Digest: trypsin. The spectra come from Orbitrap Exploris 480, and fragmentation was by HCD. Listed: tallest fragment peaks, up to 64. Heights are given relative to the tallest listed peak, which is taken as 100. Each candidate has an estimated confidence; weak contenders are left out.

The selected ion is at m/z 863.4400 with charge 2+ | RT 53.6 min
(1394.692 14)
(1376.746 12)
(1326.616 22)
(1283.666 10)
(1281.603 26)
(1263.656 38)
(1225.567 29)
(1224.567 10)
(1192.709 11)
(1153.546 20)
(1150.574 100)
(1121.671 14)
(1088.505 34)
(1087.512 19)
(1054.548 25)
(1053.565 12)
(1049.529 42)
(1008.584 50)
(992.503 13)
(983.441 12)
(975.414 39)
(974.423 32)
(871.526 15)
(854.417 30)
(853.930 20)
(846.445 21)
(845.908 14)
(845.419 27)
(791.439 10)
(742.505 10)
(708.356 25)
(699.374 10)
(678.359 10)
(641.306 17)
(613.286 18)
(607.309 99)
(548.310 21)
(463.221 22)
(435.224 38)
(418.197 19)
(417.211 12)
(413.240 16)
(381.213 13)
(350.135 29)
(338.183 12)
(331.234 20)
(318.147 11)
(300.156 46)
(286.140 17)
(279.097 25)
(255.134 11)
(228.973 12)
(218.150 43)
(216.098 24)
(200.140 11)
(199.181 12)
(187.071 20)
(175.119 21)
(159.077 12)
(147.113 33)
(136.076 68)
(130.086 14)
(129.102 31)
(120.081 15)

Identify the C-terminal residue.
K, that is, lysine.

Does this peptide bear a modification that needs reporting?
Yes, modified as follows: deamidation on N2.

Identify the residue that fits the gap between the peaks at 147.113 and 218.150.
The gap comes to 71.037. The residue that fits is alanine (A), residue mass 71.037.

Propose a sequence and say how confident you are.
YN(deam)ALITGGNITPEYAK [confident]

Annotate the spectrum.
y1-H2O 129.102, y1-NH3 130.086, immonium Y 136.076, y1 147.113, y2-H2O 200.140, internal-TGG 216.098, y2 218.150, b2 279.097, internal-N(deam)AL 300.156, b3 350.135, y3 381.213, internal-N(deam)ALI 413.240, a4 435.224, b4 463.221, y5 607.309, y6 708.356, y9 992.503, y10 1049.529, y11 1150.574, y12 1263.656, y13 1376.746

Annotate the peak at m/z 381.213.
Ion: y3. m/z: 381.213. Corresponds to the last 3 residues (YAK), charge 1+.

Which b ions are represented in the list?
b2, b3 and b4.